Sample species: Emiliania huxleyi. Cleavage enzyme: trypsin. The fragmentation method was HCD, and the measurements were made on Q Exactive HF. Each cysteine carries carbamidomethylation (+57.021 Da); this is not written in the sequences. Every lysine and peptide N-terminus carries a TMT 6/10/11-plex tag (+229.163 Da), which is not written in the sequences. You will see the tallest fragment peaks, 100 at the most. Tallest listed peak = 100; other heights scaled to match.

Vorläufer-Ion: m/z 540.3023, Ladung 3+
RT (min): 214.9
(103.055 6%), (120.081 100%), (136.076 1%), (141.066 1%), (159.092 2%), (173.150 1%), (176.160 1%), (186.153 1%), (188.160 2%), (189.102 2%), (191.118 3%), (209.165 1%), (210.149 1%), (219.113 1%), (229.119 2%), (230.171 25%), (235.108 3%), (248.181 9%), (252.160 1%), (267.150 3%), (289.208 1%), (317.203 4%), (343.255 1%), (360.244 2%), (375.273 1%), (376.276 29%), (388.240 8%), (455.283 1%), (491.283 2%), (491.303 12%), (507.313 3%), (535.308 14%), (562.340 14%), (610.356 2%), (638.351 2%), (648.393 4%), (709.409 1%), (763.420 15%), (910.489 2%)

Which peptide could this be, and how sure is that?
SAFIDFFADK
Confidence in the match: 99%
Competing matches: none

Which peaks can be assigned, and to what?
120.081 [imm F], 376.276 [y1], 230.171 [tag ion], 763.420 [b5], 535.308 [b3], 562.340 [y3], 491.303 [y2], 388.240 [b2], 317.203 [b1], 648.393 [b4], 191.118 [internal AF-CO], 507.313 [a3], 229.119 [internal ID], 910.489 [b6], 360.244 [a2], 709.409 [y4], 289.208 [a1], 219.113 [internal AF]

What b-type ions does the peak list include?
b1, b2, b3, b4, b5 and b6.